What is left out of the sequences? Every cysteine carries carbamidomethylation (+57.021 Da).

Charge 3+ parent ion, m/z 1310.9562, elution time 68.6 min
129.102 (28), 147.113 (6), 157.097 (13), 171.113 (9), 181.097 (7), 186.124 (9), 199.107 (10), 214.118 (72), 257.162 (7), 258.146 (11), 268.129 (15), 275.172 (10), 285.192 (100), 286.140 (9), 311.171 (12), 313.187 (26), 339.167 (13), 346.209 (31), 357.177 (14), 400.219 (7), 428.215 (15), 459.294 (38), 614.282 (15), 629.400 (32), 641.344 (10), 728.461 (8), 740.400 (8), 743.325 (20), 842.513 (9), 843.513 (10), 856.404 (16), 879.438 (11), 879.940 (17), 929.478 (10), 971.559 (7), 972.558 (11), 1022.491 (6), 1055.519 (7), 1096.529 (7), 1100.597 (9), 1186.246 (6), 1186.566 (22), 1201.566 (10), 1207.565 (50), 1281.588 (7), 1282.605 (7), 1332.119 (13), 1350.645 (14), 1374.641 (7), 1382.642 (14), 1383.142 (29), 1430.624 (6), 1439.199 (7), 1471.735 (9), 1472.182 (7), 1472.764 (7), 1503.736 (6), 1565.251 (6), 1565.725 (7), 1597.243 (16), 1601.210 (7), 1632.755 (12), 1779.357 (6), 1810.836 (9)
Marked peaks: a2 (129.102); y1 (147.113); b2 (157.097); a3 (186.124); b3 (214.118); y2-18 (257.162); y2-17 (258.146); internal-PTS-18 (268.129); y2 (275.172); a4 (285.192); internal-PTS (286.140); internal-GGVP (311.171); b4 (313.187); y3 (346.209); internal-PTSA (357.177); internal-PTSAA (428.215); y4 (459.294); y6 (629.400); y7 (728.461); b9 (740.400); y8 (842.513); y16^2+ (879.438); y16^2+ 13C (879.940); y9 (971.559); b12 (1055.519); y10 (1100.597)
Call: VGGVPTSAAGEEITTQNEM(+15.99)GEVGNDENKEENVGILAQK
Confidence: 0.90
Mods: oxidation on M19
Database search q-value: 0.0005
Protein: EF-hand domain-containing protein (KIW84_065015, A0A9D4WFK9)
Position in protein: 263-300
Species: Pisum sativum
Order not shown by the fragments: V1-G2, P5-A9, G10-E12, I13-V22, G23-K28, G33-I34

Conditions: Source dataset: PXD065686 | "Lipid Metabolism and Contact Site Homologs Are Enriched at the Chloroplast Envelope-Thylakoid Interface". Organism: Lathyrus oleraceus. The sample: material: chloroplast membrane fraction; extract: sucrose gradient membrane fraction, in-gel tryptic digest. Enzyme: trypsin. MS/MS acquired on Orbitrap Eclipse.